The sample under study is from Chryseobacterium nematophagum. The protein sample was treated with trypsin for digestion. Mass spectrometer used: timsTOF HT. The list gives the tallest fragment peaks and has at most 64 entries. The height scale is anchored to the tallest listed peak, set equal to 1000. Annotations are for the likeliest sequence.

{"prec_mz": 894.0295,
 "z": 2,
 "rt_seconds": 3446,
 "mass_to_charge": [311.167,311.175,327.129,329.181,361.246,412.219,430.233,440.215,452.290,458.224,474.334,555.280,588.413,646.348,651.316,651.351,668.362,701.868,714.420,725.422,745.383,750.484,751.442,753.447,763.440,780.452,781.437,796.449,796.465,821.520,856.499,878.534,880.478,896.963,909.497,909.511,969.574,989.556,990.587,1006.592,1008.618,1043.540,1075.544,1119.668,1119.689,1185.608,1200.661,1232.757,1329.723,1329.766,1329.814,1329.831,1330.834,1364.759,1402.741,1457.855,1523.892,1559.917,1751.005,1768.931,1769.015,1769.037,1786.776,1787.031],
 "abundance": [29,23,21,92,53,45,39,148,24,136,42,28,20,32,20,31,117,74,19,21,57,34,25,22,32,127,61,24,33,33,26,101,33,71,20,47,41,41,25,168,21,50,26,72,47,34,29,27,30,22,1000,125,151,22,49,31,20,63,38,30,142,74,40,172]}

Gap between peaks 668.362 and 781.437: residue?
The gap amounts to 113.075; the matching residue is leucine or isoleucine (L/I) at residue mass 113.084.

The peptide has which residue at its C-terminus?
That is lysine (K).

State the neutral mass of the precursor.
1786.044 Da, where the mass equals 2 times (m/z − 1.00728).

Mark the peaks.
361.246 y3 +TIK | 474.334 y4 +I | 750.484 y6 +YL | 821.520 y7 +A | 878.534 y8 +G | 1006.592 y9 +Q | 1119.668 y10 +I | 1232.757 y11 +L | 1329.814 y12 +P | 1559.917 y14 +TQ(deam) | 780.452 y14++ | 329.181 b3 +INT | 458.224 b4 +Q(deam) | 555.280 b5 +P | 668.362 b6 +L | 781.437 b7 +I | 909.511 b8 +Q | 989.556 y9-NH3 | 311.175 b3-H2O | 440.215 b4-H2O | 763.440 b7-H2O | 430.233 a4 | 753.447 a7 | 1787.031 p | 452.290 internal PLIQ

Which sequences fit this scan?
#1 INTQ(deam)PLIQGAYLITIK | 0.99

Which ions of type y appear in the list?
y3, y4, y6, y7, y8, y9, y10, y11, y12 and y14.

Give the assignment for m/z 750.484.
m/z 750.484 is assigned as y6, that is, the last 6 residues (YLITIK), charge 1+.

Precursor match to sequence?
The deviation from the calculated m/z of 894.0193 is +11.4 ppm.